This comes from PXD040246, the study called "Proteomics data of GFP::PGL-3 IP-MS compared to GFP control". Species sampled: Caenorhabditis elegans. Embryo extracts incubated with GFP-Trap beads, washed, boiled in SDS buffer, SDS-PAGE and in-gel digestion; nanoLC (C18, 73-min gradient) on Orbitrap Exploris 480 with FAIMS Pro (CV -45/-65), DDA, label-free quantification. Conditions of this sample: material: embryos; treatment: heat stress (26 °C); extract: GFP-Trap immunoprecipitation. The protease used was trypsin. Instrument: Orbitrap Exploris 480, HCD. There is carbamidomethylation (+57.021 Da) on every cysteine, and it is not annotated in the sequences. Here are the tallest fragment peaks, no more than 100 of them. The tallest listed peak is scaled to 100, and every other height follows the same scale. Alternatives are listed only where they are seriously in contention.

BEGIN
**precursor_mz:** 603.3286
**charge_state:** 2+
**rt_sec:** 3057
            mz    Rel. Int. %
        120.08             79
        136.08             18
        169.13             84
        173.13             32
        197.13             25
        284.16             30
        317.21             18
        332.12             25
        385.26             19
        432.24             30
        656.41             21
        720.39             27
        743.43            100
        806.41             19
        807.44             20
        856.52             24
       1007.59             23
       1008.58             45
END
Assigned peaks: y3 +PLR at 385.26, y6 +SAL at 656.41, y7 +S at 743.43, y8 +I at 856.52, b3-H2O at 332.12, imm(F) at 120.08
Match: DSFISSALPLR 90%
Formula: C54H88N14O17; Calculated mass: 1204.6452 Da; Precursor mass error: -2.1 ppm; Explained intensity: 42%; Cleavages seen: 4 of 10; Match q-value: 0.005; Residues the ladder does not order: D1-F3, S6-L8, P9-R11